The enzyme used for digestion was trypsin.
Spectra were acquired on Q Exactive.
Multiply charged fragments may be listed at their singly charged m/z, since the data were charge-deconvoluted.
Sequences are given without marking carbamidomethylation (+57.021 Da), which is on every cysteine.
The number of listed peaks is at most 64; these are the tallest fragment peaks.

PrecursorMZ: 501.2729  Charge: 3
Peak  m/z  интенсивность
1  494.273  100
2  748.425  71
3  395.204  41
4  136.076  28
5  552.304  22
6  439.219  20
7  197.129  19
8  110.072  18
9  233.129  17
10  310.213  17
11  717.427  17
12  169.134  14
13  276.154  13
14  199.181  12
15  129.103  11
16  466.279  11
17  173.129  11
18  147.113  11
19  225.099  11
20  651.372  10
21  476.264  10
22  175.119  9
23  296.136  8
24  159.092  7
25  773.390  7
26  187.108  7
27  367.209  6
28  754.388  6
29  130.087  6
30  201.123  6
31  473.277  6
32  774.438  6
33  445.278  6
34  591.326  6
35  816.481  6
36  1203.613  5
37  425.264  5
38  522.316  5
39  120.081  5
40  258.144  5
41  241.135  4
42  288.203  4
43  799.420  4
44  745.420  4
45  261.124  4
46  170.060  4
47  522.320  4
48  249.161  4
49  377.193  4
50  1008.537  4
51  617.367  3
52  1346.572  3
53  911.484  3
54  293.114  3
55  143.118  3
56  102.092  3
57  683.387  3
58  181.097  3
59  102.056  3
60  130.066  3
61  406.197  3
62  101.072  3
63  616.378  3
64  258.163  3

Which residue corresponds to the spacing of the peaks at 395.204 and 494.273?
The residue mass of valine (V) is 99.068, which matches the gap of 99.069.

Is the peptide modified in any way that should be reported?
Negative.

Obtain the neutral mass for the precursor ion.
With 1.00728 as the proton mass, (m/z − 1.00728) × 3 = 1500.797 Da.

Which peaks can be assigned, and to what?
y1 +K at 147.113 | y2 +E at 276.154 | y3 +Y at 439.219 | y4 +L at 552.304 | y5 +V at 651.372 | y6 +P at 748.425 | y7 +Y at 911.484 | y8 +P at 1008.537 | b2 +HS at 225.099 | b3 +A at 296.136 | b4 +V at 395.204 | b5 +V at 494.273 | b6 +P at 591.326 | b7 +Y at 754.388 | y1-H2O at 129.103 | y1-NH3 at 130.087 | y2-H2O at 258.144 | b4-H2O at 377.193 | b5-H2O at 476.264 | a4 at 367.209 | a5 at 466.279 | VP-CO internal at 169.134 | VP internal at 197.129 | PY-CO internal at 233.129 | PY internal at 261.124 | YE internal at 293.114 | PVL internal at 310.213 | LYE internal at 406.197 | YPVL internal at 473.277 | Imm-E at 102.056 | Imm-H at 110.072 | Imm-Y at 136.076

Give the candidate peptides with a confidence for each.
HSAVVPYPVLYEK
Confidence: confident, 99%
Not ruled out: none

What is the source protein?
Aminopeptidase, putative (Tb10.61.1870, Q387N9), residues 313 to 325.

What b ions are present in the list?
b2, b3, b4, b5, b6 and b7.

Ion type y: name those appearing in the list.
y1, y2, y3, y4, y5, y6, y7 and y8.